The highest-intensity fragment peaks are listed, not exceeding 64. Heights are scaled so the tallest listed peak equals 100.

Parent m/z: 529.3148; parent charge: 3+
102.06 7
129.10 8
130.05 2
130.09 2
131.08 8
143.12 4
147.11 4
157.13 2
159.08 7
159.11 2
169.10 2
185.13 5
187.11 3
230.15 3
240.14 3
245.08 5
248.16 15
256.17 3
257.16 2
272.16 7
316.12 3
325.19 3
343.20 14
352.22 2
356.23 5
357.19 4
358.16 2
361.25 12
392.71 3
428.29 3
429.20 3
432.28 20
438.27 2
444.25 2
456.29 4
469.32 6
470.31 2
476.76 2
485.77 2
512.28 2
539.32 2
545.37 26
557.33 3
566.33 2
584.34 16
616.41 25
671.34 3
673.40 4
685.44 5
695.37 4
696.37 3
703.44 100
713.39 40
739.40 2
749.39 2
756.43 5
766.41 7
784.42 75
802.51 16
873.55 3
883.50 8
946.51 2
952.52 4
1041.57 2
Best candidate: KQVLDEAVSALALTK
Estimated probability: 0.99
Elemental formula: C70H124N18O23; Calculated mass: 1584.9087 Da; Bond coverage: 13 of 14; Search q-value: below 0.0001; Protein match: YfdX protein (C3Y92_06060, A0A4P6HNT1); Location: 55-69; Measured neutral mass: 1584.923 Da; Residues the ladder does not order: K1-Q2
Peak labels:
102.06 7 imm(E)
129.10 8 y1-H2O
130.05 2 ?
130.09 2 y1-NH3
131.08 8 SA-CO internal
143.12 4 ?
147.11 4 y1
157.13 2 AL-CO internal
159.08 7 SA internal
159.11 2 VS-CO internal
169.10 2 VS-H2O internal
185.13 5 AL internal
187.11 3 VS internal
230.15 3 y2-H2O
240.14 3 b2-NH3
245.08 5 DE internal
248.16 15 y2
256.17 3 ALA internal
257.16 2 b2
272.16 7 SAL internal
316.12 3 DEA internal
325.19 3 ?
343.20 14 SALA internal
352.22 2 y7++
356.23 5 b3
357.19 4 b6++
358.16 2 LDE internal
361.25 12 y3
392.71 3 b7++
428.29 3 ?
429.20 3 LDEA internal
432.28 20 y4
438.27 2 ?
444.25 2 ?
456.29 4 ?
469.32 6 b4
470.31 2 ?
476.76 2 b9-H2O++
485.77 2 ?
512.28 2 b10-H2O++
539.32 2 ?
545.37 26 y5
557.33 3 ?
566.33 2 b5-H2O
584.34 16 b5
616.41 25 y6
671.34 3 ?
673.40 4 ?
685.44 5 ?
695.37 4 b6-H2O
696.37 3 b6-NH3
703.44 100 y7
713.39 40 b6
739.40 2 ?
749.39 2 ?
756.43 5 a7
766.41 7 b7-H2O
784.42 75 b7
802.51 16 y8
873.55 3 y9
883.50 8 b8
946.51 2 ?
952.52 4 b9-H2O
1041.57 2 b10

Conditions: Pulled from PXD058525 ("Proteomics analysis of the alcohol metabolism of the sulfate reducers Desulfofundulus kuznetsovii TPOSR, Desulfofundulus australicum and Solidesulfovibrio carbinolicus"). Sample conditions: material: cells; genotype: wild type; treatment: electron donor: ethanol; dose: 20 mM; medium: sulfate basal medium with cobalt and vitamin B12; time: mid-exponential phase. Protein cleavage by trypsin. Spectra were acquired by HCD fragmentation; the instrument was Orbitrap Exploris 480.